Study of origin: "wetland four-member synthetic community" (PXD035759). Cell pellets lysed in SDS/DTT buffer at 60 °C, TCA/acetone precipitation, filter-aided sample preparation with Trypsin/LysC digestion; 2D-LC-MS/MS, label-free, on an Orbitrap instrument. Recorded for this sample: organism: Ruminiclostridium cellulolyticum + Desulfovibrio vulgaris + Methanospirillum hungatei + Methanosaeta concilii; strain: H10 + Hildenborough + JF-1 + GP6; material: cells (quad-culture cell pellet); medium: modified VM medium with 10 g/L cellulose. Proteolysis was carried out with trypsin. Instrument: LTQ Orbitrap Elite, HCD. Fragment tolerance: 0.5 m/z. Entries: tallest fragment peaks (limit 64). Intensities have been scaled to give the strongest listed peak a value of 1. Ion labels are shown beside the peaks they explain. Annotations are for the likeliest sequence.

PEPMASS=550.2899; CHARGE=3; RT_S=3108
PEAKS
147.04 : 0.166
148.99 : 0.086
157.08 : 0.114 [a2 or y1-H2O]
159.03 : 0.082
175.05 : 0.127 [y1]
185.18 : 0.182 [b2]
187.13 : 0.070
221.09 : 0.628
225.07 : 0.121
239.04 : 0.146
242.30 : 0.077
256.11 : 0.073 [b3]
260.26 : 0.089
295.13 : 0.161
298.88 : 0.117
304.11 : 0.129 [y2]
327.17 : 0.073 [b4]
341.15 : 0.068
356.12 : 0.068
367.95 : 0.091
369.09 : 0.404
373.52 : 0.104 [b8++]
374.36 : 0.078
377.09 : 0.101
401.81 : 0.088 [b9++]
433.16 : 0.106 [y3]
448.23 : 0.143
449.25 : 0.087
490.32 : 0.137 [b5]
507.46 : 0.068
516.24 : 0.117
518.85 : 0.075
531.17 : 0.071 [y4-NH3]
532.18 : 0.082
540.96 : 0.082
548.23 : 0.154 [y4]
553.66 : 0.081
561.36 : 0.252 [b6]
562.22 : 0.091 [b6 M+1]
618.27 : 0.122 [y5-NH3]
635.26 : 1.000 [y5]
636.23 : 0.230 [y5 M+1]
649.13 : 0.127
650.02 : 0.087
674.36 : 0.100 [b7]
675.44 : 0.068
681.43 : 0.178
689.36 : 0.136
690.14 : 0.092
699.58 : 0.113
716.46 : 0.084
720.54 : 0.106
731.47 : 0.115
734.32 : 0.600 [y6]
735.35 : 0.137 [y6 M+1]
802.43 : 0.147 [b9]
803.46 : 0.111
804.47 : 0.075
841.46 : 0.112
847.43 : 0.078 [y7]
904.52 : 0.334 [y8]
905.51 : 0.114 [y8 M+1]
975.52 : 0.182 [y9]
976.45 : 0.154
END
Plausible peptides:
  IAAAYAIAGLVSDEER (99%)
PTMs: none; Formula: C72H117N19O25; Calculated monoisotopic mass: 1647.8468 Da; Precursor error: +0.6 ppm; Share of listed intensity explained: 49%; Bond coverage: 14 of 15; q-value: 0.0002; Source protein: Malic protein NAD-binding (Ccel_0138, B8I4H2); Location: 342-357; Protein's organism: Ruminiclostridium cellulolyticum; Observed mass: 1647.848 Da